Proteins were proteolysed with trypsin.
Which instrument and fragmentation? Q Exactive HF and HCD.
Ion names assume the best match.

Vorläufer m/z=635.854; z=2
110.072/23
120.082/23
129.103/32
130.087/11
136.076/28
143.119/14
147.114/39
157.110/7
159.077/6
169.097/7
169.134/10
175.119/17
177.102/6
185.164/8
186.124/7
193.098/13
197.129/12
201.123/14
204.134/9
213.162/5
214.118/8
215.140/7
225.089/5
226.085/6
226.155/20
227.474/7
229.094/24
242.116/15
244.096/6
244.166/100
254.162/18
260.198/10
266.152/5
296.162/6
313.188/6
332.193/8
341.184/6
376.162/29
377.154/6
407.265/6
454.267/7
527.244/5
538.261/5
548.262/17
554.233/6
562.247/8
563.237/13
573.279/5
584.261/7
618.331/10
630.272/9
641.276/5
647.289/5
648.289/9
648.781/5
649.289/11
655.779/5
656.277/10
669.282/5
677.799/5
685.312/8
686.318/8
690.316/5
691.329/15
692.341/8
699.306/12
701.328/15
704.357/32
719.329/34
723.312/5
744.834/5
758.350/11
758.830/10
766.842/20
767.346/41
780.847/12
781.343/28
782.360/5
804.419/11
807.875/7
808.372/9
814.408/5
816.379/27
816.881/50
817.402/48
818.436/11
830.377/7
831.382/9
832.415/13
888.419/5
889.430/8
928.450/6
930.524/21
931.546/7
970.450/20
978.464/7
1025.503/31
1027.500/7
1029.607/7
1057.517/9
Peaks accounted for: 147.114 (y_1+), 129.103 (y_1-H2O+), 704.357 (y_8+), 930.524 (y_10+), 548.262 (y_6+), 242.116 (b_2+), 130.087 (y_1-NH3+), 204.134 (y_2+), 332.193 (y_4+), 214.118 (a_2+), 1029.607 (y_11+), 454.267 (b_4+), 186.124 (y_2-H2O+), 341.184 (b_3+), 313.188 (a_3+)
Top hit: (cam)-SPVILGVSEGAGK (35%)